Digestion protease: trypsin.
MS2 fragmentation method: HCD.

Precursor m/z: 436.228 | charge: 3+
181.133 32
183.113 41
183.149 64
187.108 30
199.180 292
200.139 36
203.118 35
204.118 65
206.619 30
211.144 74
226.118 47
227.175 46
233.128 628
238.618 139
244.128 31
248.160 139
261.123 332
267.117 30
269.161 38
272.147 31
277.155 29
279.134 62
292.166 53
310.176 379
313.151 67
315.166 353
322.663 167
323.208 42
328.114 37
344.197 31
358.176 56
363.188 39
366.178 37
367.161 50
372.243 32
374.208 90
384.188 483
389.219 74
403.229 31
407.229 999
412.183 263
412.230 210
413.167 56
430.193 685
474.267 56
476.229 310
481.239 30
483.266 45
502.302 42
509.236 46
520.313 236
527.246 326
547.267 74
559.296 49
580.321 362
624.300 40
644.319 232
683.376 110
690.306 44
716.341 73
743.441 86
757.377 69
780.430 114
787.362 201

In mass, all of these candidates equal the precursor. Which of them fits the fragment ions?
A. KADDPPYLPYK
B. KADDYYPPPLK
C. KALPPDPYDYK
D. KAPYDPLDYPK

A; KADDPPYLPYK.

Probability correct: 0.99
Ion assignments: 183.113 (b2-NH3) | 183.149 (LP-CO internal) | 200.139 (b2) | 204.118 (y3++) | 211.144 (LP internal) | 233.128 (PY-CO internal) | 261.123 (PY internal) | 277.155 (YL internal) | 292.166 (y2-H2O) | 310.176 (y2) | 315.166 (b3) | 328.114 (DDP internal) | 358.176 (PPY internal) | 374.208 (PYL internal) | 389.219 (y3-H2O) | 407.229 (y3) | 412.183 (b4-H2O) | 413.167 (b4-NH3) | 430.193 (b4) | 502.302 (y4-H2O) | 509.236 (b5-H2O) | 520.313 (y4) | 527.246 (b5) | 624.300 (b6) | 683.376 (y5) | 780.430 (y6) | 787.362 (b7)